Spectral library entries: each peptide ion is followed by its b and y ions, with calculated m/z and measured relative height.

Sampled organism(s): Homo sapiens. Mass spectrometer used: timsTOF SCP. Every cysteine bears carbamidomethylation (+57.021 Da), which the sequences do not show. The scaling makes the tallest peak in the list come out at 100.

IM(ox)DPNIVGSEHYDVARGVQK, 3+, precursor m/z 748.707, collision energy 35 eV
376.154 100 b3
379.238 33 y7++
473.206 13 b4
587.249 32 b5
587.362 4 y5
658.399 3 y6
700.333 33 b6
723.360 25 y13++
744.327 40 b13++
757.468 19 y7
772.894 45 y14++
799.402 17 b7
886.458 42 y16++
934.984 42 y17++
935.941 27 b17++
985.475 38 b18++
992.498 41 y18++
1035.558 16 y9
1544.782 3 y14

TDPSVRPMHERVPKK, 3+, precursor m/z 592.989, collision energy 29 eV
217.082 68 b2
372.261 72 y3
442.718 85 b8++
627.430 6 y5
653.820 63 b11++
732.417 83 y12++
756.473 27 y6
780.943 100 y13++
815.928 62 b14++
838.457 73 y14++
884.429 34 b8

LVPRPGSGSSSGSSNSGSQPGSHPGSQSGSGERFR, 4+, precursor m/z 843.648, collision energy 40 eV
404.707 76 y7++
478.288 46 y3
585.299 100 b13++
628.815 57 b14++
632.805 67 y12++
685.837 94 b15++
701.335 97 y13++
707.420 39 b7
744.851 63 y14++
764.441 38 b8
821.888 29 y16++
851.473 35 b9
885.917 54 y17++
913.935 87 b20++
938.505 31 b10
957.944 65 y19++
1001.460 37 y20++
1054.491 90 b23++
1058.481 68 y21++
1169.591 15 b13
1256.623 49 b14

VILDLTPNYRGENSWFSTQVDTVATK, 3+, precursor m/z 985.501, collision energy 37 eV
319.198 40 y3
326.244 52 b3
418.266 38 y4
441.271 39 b4
525.277 47 y10++
554.355 60 b5
598.812 41 y11++
634.341 5 y6
655.403 100 b6
733.409 48 y7
743.388 57 b13++
786.904 76 b14++
861.468 56 y8
879.944 36 b15++
953.478 20 b16++
962.515 45 y9
1049.547 10 y10
1150.551 48 y20++
1201.075 44 y21++
1218.595 44 b21++
1315.130 45 y23++

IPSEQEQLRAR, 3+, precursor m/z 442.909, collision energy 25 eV
322.204 53 y5++
515.275 19 y8++
558.791 82 y9++
607.318 100 y10++
812.378 31 b7

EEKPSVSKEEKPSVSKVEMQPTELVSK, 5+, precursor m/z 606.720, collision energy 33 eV
286.140 100 b5++
333.213 42 y3
387.187 42 b3
387.224 79 y7++
446.297 58 y4
575.340 62 y5
581.295 62 y10++
670.341 37 b6
676.388 38 y6
757.373 44 b7
773.440 49 y7
831.443 95 y15++
879.969 92 y16++
901.499 48 y8

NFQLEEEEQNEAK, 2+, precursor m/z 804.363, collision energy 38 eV
262.119 24 b2
347.193 35 y3
390.177 63 b3
461.235 34 y4
503.261 45 b4
589.294 32 y5
632.304 26 b5
718.337 100 y6
761.346 50 b6
847.379 36 y7
890.389 35 b7
976.422 36 y8
1105.464 23 y9
1218.548 10 y10
1346.607 22 y11
1390.576 10 b11

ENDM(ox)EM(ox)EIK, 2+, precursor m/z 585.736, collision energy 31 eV
389.239 66 y3
536.275 55 y4
665.317 100 y5
812.353 76 y6
927.380 9 y7

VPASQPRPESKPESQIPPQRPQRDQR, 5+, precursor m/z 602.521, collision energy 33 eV
303.178 73 y2
418.204 56 y3
525.272 14 b10++
542.292 39 y8++
580.309 50 b6
590.818 45 y9++
639.345 100 y10++
695.887 54 y11++
759.916 64 y12++
799.417 48 y6
803.432 78 y13++
867.953 45 y14++
916.480 42 y15++